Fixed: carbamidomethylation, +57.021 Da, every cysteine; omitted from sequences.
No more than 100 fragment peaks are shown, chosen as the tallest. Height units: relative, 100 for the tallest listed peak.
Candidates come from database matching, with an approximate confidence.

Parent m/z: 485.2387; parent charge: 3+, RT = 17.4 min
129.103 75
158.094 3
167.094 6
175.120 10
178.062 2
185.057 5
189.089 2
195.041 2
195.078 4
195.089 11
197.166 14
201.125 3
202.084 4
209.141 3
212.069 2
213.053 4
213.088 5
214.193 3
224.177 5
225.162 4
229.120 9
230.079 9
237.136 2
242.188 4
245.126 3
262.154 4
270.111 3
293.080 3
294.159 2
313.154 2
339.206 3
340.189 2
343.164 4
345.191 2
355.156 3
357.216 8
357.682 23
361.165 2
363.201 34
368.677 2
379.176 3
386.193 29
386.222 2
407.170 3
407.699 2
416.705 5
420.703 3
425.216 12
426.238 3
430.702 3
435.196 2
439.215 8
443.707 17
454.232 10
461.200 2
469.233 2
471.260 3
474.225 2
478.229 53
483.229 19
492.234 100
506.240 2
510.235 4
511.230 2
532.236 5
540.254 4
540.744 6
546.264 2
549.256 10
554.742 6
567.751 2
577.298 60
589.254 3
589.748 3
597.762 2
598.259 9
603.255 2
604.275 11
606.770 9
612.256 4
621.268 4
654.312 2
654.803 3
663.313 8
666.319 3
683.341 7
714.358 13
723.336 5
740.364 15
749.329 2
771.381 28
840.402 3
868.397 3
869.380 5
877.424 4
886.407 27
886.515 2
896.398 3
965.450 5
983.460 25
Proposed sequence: KLDNPN[Deamidated]GHVDTSR, probability 0.99
PTMs: deamidation on N6; Chemical formula: C59H96N20O23; Calculated mass: 1452.6957 Da; Share of listed intensity explained: 77%; Cleavages seen: 12 of 12; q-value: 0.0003; Taxon: Trichoplusia ni; Observed mass: 1452.694 Da
Explained peaks: 175.120 y1, 262.154 y2, 363.201 y3, 478.229 y4, 577.298 y5, 714.358 y6, 357.682 y6++, 771.381 y7, 386.193 y7++, 886.407 y8, 443.707 y8++, 983.460 y9, 492.234 y9++, 549.256 y10++, 606.770 y11++, 663.313 y12++, 242.188 b2, 357.216 b3, 471.260 b4, 683.341 b6, 740.364 b7, 877.424 b8, 439.215 b8++, 546.264 b10++, 158.094 y1-NH3, 245.126 y2-NH3, 345.191 y3-H2O, 461.200 y4-NH3, 868.397 y8-H2O, 869.380 y8-NH3, 435.196 y8-NH3++, 965.450 y9-H2O, 483.229 y9-H2O++, 540.254 y10-H2O++, 540.744 y10-NH3++, 597.762 y11-H2O++, 598.259 y11-NH3++, 654.312 y12-H2O++, 654.803 y12-NH3++, 224.177 b2-H2O, 225.162 b2-NH3, 339.206 b3-H2O, 340.189 b3-NH3, 454.232 b4-NH3, 666.319 b6-NH3, 723.336 b7-NH3, 430.702 b8-NH3++, 214.193 a2, 167.094 internal GH-CO, 189.089 internal TS, 195.089 internal GH, 201.125 internal LD-CO, 202.084 internal DN-CO, 209.141 internal HV-CO, 213.088 internal PN[Deamidated], 229.120 internal LD, 230.079 internal DN, 237.136 internal HV, 270.111 internal PN[Deamidated]G, 294.159 internal GHV, 343.164 internal LDN, 407.170 internal PN[Deamidated]GH, 506.240 internal PN[Deamidated]GHV, 621.268 internal PN[Deamidated]GHVD

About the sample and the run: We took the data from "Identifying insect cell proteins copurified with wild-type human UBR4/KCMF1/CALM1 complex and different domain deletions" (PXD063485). The sample under study is from Trichoplusia ni. Experimental condition: strain: High Five cells; material: purified recombinant human UBR4/KCMF1/CALM1 complex with copurified insect proteins; extract: HisTrap affinity and size-exclusion purification. Digestion of the proteins employed trypsin. Fragmentation was carried out by HCD, with Orbitrap Exploris 480 as the instrument.